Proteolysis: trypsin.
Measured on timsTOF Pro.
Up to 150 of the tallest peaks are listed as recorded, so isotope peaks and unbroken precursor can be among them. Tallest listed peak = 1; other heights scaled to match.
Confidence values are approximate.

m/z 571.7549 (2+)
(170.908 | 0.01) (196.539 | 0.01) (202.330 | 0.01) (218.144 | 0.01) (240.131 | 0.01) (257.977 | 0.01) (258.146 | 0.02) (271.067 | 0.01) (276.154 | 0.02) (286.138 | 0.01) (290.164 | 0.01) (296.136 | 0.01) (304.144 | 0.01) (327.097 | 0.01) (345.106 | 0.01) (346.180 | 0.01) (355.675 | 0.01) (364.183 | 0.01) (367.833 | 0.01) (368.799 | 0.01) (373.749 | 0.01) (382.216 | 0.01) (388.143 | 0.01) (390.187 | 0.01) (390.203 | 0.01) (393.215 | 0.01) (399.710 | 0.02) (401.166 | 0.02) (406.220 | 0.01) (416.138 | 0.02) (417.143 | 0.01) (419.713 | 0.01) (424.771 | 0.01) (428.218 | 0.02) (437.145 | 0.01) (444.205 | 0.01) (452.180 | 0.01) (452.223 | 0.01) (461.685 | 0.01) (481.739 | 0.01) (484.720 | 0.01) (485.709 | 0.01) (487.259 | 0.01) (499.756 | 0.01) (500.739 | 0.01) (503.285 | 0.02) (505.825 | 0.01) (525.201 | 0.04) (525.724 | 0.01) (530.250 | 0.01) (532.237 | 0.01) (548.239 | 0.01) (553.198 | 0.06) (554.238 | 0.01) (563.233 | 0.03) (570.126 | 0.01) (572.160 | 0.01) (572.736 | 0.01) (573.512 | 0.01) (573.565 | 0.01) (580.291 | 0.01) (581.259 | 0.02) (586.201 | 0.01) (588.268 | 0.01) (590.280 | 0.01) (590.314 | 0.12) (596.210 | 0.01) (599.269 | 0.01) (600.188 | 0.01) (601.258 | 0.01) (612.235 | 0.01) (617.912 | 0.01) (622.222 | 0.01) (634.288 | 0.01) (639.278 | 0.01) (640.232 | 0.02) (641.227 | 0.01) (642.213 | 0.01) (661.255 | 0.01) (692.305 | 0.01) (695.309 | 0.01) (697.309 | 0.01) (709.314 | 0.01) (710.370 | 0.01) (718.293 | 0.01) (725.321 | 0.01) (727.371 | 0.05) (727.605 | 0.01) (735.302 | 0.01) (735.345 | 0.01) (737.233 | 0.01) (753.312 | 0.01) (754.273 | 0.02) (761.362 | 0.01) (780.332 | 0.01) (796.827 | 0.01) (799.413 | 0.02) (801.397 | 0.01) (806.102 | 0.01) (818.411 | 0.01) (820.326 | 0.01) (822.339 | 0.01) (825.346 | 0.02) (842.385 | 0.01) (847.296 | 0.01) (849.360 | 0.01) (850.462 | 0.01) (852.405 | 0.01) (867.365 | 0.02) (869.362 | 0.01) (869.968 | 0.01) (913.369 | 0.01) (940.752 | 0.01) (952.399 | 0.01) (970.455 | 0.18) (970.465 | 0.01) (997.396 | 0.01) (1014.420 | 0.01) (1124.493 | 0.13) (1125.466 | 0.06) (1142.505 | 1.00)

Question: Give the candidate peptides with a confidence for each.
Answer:
1) GDDGAHSINEK - 0.99

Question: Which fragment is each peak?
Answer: 276.154 (y2) | 390.203 (y3) | 503.285 (y4) | 590.314 (y5) | 727.371 (y6) | 364.183 (y6 2+) | 399.710 (y7 2+) | 428.218 (y8 2+) | 970.455 (y9) | 345.106 (b4) | 416.138 (b5) | 553.198 (b6) | 640.232 (b7) | 753.312 (b8) | 867.365 (b9) | 258.146 (y2-H2O) | 355.675 (y6-NH3 2+) | 419.713 (y8-NH3 2+) | 327.097 (b4-H2O) | 622.222 (b7-H2O) | 735.302 (b8-H2O) | 849.360 (b9-H2O) | 388.143 (a5) | 525.201 (a6) | 612.235 (a7) | 725.321 (a8) | 563.233 (parent-NH3 2+) | 1142.505 (parent) | 296.136 (int. AHS) | 444.205 (int. SINE) | 452.223 (int. HSIN) | 417.143 (b5 13C)

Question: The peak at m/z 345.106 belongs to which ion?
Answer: m/z 345.106: b4, the first 4 residues (GDDG), charge 1+.

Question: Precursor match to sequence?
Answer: The expected m/z is 571.7573, making the error -4.1 ppm.

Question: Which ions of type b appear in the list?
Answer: b4, b5, b6, b7, b8 and b9.

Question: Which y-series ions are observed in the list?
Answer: y2, y3, y4, y5, y6, y7, y8 and y9.